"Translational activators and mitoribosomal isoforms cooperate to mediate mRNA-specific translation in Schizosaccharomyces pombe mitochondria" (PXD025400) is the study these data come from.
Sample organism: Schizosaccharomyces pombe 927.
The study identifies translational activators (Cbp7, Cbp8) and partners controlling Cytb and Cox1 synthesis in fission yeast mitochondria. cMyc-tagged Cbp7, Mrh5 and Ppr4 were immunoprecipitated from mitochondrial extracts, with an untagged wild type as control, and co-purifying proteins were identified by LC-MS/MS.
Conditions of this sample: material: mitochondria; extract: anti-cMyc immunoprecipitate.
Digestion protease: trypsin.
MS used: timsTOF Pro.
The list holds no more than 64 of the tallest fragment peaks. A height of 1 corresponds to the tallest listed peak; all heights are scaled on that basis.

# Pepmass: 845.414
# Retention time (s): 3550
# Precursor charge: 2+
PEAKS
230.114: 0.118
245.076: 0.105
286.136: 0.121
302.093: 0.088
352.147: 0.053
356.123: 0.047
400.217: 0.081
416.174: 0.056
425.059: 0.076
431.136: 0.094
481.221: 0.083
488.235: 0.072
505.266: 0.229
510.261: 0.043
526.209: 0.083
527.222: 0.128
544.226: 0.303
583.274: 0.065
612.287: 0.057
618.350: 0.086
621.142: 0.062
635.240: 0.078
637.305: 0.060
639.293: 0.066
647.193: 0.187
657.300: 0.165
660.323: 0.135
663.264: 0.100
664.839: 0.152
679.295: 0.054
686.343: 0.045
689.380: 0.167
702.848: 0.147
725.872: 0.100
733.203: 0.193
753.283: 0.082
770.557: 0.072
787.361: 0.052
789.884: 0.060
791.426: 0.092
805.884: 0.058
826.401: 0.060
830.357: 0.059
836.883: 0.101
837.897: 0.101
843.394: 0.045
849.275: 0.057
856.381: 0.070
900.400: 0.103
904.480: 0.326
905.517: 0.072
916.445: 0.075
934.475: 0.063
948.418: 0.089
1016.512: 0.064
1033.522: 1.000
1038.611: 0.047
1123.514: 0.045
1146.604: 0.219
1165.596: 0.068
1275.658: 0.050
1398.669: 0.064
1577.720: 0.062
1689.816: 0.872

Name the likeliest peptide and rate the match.
IGDEEIENTALQTEK [confident, 99%]

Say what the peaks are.
y4 = 505.266, y5 = 618.350, y6 = 689.380, y8 = 904.480, y9 = 1033.522, y10 = 1146.604, y11 = 1275.658, y12^2 = 702.848, b3 = 286.136, b5 = 544.226, b6 = 657.300, b8 = 900.400, y4-NH3 = 488.235, b5-H2O = 526.209, b6-H2O = 639.293, precursor = 1689.816, internal QT = 230.114, internal DE = 245.076

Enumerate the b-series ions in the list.
b3, b5, b6 and b8.